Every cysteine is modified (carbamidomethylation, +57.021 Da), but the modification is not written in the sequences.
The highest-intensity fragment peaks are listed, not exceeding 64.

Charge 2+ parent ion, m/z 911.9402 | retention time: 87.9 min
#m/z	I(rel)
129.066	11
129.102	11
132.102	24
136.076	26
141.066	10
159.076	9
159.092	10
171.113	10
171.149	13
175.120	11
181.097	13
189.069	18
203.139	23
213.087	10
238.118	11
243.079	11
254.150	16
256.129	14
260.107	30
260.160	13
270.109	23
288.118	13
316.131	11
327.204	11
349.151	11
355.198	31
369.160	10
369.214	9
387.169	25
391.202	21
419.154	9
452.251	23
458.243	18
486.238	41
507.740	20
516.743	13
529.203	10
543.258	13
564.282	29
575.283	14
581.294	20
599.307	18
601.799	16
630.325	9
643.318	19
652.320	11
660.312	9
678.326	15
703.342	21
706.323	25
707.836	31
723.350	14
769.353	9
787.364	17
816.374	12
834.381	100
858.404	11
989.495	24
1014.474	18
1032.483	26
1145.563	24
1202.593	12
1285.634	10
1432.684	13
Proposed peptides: {"MPSAVGYQPTLGTEMGAL": "very high"}
Mods: none
Monoisotopic mass: 1821.8641 Da
Mass error: +1.0 ppm
Backbone bonds with an ion: 13 of 17
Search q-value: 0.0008
Taxon: Ectocarpus siliculosus
Termini: one end was not made by the enzyme
Ion assignments:
834.381 → b8
486.238 → b5
355.198 → internal PSAV
260.107 → internal MGA
1032.483 → b10
136.076 → Imm-Y
706.323 → b7
387.169 → b4
1145.563 → b11
989.495 → y10
132.102 → y1
203.139 → y2
270.109 → internal GTE-H2O
391.202 → y4
458.243 → a5
1014.474 → b10-H2O
189.069 → internal MG
599.307 → internal PTLGTE
678.326 → a7
256.129 → internal PSA
575.283 → internal PSAVGY
288.118 → internal GTE
1432.684 → b14
260.160 → y3
543.258 → b6
816.374 → b8-H2O
1202.593 → b12
129.066 → internal GA
238.118 → internal PSA-H2O
316.131 → b3
349.151 → internal GYQ
141.066 → internal SA-H2O
369.160 → b4-H2O
171.113 → internal AV
1285.634 → b13-H2O
369.214 → internal PTLG
159.076 → internal SA
660.312 → y7-H2O

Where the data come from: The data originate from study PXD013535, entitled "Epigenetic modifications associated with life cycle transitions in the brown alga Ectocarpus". The material is from Ectocarpus siliculosus. Experimental condition: strain: Ec32; material: histones from isolated nuclei; extract: acid-extracted histones, SDS-PAGE gel band, protease digest. Enzymatic digestion was performed using trypsin. Run on Q Exactive HF-X, fragmented with HCD.